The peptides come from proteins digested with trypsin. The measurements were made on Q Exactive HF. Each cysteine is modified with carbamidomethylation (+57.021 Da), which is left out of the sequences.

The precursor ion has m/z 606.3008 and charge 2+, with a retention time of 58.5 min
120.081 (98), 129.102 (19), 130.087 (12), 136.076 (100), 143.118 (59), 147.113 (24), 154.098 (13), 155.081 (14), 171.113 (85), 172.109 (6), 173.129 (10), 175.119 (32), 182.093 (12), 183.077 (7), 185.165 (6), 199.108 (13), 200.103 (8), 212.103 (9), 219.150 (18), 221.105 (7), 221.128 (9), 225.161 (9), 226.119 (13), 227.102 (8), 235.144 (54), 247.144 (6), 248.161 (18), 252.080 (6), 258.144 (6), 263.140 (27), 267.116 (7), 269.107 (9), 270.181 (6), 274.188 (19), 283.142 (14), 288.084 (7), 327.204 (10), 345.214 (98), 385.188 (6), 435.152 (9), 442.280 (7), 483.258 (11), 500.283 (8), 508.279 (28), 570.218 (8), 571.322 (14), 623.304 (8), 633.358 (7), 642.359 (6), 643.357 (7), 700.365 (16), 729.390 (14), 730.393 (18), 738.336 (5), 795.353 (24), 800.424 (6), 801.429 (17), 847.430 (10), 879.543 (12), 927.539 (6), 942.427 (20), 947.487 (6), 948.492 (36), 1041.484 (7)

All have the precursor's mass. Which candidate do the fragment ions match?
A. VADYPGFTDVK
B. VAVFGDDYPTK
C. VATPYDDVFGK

B

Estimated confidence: 99%
Peak assignments: {"y1": 147.113, "y2": 248.161, "y3": 345.214, "y4": 508.279, "y5": 623.304, "y6": 738.336, "y7": 795.353, "y8": 942.427, "y9": 1041.484, "b2": 171.113, "b3": 270.181, "y1-H2O": 129.102, "y1-NH3": 130.087, "y3-H2O": 327.204, "a2": 143.118, "int. PT": 199.108, "int. VF-CO": 219.150, "int. VF": 247.144, "int. GDD": 288.084, "int. FGDD": 435.152, "F immonium": 120.081, "Y immonium": 136.076}
Likely also present: VYFASAAPEVR (2+), giving y1 175.119, b2 263.140, y2 274.188, y4 500.283, y5 571.322, y6 642.359, y7 729.390, y8 800.424